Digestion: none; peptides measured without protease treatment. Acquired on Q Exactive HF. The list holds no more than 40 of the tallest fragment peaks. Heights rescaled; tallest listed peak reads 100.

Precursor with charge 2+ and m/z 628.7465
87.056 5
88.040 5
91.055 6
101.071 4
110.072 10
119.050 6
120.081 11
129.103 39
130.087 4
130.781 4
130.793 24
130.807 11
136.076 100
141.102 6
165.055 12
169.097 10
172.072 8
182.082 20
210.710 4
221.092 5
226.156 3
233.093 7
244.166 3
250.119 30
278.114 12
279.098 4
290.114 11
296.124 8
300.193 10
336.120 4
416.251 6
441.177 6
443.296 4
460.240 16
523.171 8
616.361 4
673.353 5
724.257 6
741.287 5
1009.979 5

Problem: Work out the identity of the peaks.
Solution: 182.082 is y_1; 296.124 is y_2; 278.114 is b_2; 441.177 is b_3; 741.287 is b_6; 279.098 is y_2-17; 336.120 is y_3-17; 724.257 is b_6-17; 87.056 is a_1; 250.119 is a_2; 172.072 is internal GN; 221.092 is internal GY; 88.040 is imm. D; 101.071 is imm. Q; 136.076 is imm. Y

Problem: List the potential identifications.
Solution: NYYDQGYGNY
Reliability: confident, 99%
Lower-ranked matches: none

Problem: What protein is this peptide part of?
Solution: Heterogeneous nuclear ribonucleoprotein D-like (HNRNPDL, O14979), residues 352 to 361.

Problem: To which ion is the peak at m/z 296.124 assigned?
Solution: The ion y_2 gives the peak at m/z 296.124; it corresponds to the last 2 residues (NY), charge 1+.